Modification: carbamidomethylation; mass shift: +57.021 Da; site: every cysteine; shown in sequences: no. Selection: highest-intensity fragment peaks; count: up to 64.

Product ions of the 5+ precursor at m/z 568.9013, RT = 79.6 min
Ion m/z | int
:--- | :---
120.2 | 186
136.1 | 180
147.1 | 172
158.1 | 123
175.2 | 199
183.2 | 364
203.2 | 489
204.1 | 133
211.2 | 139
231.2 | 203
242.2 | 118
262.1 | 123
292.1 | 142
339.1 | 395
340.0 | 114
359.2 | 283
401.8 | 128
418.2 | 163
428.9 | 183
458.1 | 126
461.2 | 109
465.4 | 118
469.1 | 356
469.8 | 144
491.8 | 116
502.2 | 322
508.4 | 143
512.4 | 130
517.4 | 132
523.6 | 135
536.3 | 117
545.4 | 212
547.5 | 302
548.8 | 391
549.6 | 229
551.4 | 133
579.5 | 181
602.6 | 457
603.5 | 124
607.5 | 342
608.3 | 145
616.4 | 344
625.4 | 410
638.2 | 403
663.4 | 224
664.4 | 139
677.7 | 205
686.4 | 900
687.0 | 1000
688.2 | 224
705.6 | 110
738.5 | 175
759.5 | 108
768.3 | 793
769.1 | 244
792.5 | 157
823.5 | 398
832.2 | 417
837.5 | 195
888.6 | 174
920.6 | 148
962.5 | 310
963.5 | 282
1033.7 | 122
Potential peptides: {"MVPFAGYAMPLQYPAGLLKEHLHTR": "99%"}
Modified residues: none | Formula: C132H202N34O32S2 | Monoisotopic mass: 2839.4666 Da | Mass error: +1.2 ppm | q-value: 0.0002 | Source protein: aminomethyltransferase (gcvT, A0A2N9AXB7) | Taxon: Methylorubrum extorquens | Observed mass: 2839.470 Da | Order not shown by the fragments: M1-V2, P3-A8, P14-A15, G16-L17, H21-T24
Marked peaks:
120.2 F immonium
136.1 Y immonium
158.1 y1-NH3
175.2 y1
203.2 a2
231.2 b2
517.4 y8++
602.6 y10++
625.4 y16+++
663.4 y5
686.4 y12++
768.3 y13++
792.5 y6
832.2 y14++
837.5 b8
888.6 y15++
920.6 y7
1033.7 y8

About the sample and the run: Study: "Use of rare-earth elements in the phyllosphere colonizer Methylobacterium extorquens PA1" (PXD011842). The origin of the sample is Methylorubrum extorquens PA1. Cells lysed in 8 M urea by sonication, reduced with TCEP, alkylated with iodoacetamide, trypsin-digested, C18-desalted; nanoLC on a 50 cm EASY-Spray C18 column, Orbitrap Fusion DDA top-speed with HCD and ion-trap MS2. Sample conditions: strain: PA1; material: bacterial cells. The digest was prepared with trypsin. Measured on Orbitrap Fusion (HCD). Low-resolution MS/MS; allow 0.5 m/z on fragment masses.